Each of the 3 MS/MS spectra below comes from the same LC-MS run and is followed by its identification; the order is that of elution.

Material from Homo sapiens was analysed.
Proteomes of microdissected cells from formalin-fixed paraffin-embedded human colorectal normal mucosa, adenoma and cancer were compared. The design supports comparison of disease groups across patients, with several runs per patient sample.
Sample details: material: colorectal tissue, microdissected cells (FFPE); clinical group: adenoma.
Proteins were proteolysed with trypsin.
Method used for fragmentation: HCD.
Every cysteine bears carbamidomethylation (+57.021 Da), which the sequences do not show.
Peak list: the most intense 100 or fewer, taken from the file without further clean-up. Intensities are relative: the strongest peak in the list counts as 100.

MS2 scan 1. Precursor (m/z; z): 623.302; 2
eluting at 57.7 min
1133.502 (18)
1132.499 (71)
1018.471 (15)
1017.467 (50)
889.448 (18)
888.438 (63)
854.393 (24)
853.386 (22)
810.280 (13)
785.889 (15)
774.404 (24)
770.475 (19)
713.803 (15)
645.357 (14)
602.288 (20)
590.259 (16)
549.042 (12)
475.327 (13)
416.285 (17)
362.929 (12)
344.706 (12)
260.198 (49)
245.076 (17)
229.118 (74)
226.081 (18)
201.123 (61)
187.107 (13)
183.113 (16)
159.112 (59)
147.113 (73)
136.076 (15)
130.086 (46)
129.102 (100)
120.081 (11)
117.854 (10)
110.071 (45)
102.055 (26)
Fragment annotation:
ion	m/z
imm(E)	102.055
y1-H2O	129.102
y1-NH3	130.086
y1	147.113
a2	201.123
b2	229.118
DE internal	245.076
y2	260.198
y4	416.285
y6	645.357
y7	774.404
y8	888.438
y8 13C	889.448
y9	1017.467
y9 13C	1018.471
y10	1132.499
y10 13C	1133.502
Possible peptides: {"IDENENN(deam)GVLK": "probable, 90%", "IDENEN(deam)NGVLK": "outside chance, 10%"}
Chemical formula: C51H84N14O22
Monoisotopic mass: 1244.5885 Da
Intensity explained: 66%
Taxon: Homo sapiens
Neutral mass: 1244.589 Da

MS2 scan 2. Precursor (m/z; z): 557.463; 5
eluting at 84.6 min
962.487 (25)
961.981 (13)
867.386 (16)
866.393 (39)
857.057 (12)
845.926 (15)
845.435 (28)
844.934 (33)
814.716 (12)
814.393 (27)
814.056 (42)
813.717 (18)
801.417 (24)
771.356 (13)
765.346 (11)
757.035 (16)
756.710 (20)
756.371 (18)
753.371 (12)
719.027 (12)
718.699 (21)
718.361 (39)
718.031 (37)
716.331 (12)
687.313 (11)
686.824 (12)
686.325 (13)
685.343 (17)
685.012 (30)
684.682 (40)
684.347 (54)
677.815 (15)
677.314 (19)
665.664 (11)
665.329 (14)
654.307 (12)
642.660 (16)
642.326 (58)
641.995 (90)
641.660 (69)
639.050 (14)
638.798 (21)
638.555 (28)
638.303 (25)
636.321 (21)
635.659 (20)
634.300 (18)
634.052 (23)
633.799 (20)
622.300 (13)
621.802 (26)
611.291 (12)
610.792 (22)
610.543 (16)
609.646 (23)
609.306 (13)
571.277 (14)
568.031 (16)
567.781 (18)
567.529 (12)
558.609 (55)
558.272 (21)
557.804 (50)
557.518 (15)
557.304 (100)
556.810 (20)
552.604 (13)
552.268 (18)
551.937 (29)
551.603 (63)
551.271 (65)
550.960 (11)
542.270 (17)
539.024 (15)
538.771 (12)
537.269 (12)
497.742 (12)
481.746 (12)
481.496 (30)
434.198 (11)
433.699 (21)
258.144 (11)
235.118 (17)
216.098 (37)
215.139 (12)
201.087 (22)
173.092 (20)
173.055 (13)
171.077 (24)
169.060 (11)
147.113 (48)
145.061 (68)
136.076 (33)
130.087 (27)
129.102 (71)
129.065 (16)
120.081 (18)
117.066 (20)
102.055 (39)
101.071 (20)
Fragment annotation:
ion	m/z
imm(Q)	101.071
imm(E)	102.055
a2	117.066
y1-H2O	129.102
y1-NH3	130.087
b2	145.061
y1	147.113
b3	216.098
y15+++	609.306
y16+++	641.660
y16+++ 13C	641.995
y16+++ 13C2	642.326
y16+++ 13C3	642.660
y18+++	684.347
y18+++ 13C	684.682
y18+++ 13C2	685.012
y18+++ 13C3	685.343
y19+++	718.031
y19+++ 13C	718.361
y19+++ 13C2	718.699
y19+++ 13C3	719.027
y20+++	756.371
y20+++ 13C	756.710
y13++	801.417
y22+++	813.717
y22+++ 13C	814.056
y22+++ 13C2	814.393
y14++	844.934
y14++ 13C	845.435
y16++	961.981
y16++ 13C	962.487
Possible peptides: {"SGAEGDDTGAPHSPQERDQMVRMALK": "secure, 99%"}
Chemical formula: C112H183N37O42S2
Monoisotopic mass: 2782.2763 Da
Intensity explained: 43%
Taxon: Homo sapiens
Neutral mass: 2782.279 Da

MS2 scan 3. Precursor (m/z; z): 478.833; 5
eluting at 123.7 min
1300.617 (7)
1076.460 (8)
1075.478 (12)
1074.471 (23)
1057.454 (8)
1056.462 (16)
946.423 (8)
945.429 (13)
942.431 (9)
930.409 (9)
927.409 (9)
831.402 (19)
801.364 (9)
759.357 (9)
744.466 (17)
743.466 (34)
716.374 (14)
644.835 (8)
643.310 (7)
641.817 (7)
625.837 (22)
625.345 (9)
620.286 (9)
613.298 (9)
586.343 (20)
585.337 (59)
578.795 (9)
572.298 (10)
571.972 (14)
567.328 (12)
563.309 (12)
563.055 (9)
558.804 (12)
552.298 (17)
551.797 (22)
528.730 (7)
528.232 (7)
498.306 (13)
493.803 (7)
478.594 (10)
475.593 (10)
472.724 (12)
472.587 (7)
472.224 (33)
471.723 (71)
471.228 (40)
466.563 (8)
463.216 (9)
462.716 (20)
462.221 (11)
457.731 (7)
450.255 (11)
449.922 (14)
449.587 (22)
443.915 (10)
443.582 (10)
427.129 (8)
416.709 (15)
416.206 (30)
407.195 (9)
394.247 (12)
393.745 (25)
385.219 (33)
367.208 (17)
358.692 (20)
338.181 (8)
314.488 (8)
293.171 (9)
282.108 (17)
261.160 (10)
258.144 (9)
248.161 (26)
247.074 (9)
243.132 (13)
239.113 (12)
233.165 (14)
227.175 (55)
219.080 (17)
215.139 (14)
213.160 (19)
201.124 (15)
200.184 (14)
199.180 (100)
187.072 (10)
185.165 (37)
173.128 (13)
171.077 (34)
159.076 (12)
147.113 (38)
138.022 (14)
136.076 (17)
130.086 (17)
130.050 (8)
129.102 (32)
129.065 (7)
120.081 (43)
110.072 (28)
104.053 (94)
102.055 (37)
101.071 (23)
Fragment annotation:
ion	m/z
imm(Q)	101.071
imm(E)	102.055
imm(M)	104.053
imm(H)	110.072
y1-H2O	129.102
y1-NH3	130.086
y1	147.113
EG-CO internal	159.076
SI-CO internal	173.128
EG internal	187.072
a2	199.180
a2 13C	200.184
SI internal	201.124
LE-CO internal	215.139
MS internal	219.080
b2	227.175
HT internal	239.113
LE internal	243.132
N(deam)M internal	247.074
y2	248.161
y5++	293.171
SIH internal	338.181
y6++	358.692
y3-H2O	367.208
y3	385.219
y7-H2O++	407.195
y7++	416.206
y7++ 13C	416.709
b8++	457.731
y8-H2O++	471.228
y8-NH3++	471.723
y8-NH3++ 13C	472.224
y8-NH3++ 13C2	472.724
y4	498.306
y5-H2O	567.328
b10++	578.795
y5	585.337
y5 13C	586.343
b11-H2O++	613.298
b12-H2O++	641.817
y6	716.374
y7	831.402
y8-NH3	942.431
Possible peptides: {"LLEGEESRLESGMQN(deam)MSIHTK": "secure, 99%"}
Chemical formula: C98H164N28O37S2
Monoisotopic mass: 2389.1254 Da
Intensity explained: 58%
Taxon: Homo sapiens
Neutral mass: 2389.129 Da